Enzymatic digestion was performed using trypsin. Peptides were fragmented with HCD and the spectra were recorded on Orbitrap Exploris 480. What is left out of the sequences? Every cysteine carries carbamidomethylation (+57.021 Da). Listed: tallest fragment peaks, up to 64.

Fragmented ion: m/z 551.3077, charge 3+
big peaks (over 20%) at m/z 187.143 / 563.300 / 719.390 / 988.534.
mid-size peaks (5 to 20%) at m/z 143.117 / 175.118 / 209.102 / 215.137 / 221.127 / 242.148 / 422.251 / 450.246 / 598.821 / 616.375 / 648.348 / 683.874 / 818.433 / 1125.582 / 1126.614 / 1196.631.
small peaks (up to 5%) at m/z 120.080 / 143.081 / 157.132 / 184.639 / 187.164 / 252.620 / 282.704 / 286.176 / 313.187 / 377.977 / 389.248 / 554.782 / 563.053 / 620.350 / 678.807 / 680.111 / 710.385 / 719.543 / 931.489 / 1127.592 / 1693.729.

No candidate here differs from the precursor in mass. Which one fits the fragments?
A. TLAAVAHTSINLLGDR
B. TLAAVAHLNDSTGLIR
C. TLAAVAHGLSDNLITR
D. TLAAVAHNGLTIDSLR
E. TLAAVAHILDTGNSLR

The answer is C, TLAAVAHGLSDNLITR. Matched b and y ions per candidate: 11 for A, 11 for B, 14 for C, 11 for D and 11 for E.

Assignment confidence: 99%
Interpreted peaks: {"143.08": "internal-AA", "175.12": "y1", "187.14": "a2", "209.10": "internal-AH", "215.14": "b2", "242.15": "internal-AAV", "286.18": "b3", "313.19": "internal-AAVA", "389.25": "y3", "554.78": "y10-NH3++", "563.30": "y10++", "598.82": "y11++", "616.38": "y5", "648.35": "y12++", "683.87": "y13++", "710.39": "y14-H2O++", "719.39": "y14++", "818.43": "y7", "988.53": "y9", "1125.58": "y10", "1196.63": "y11"}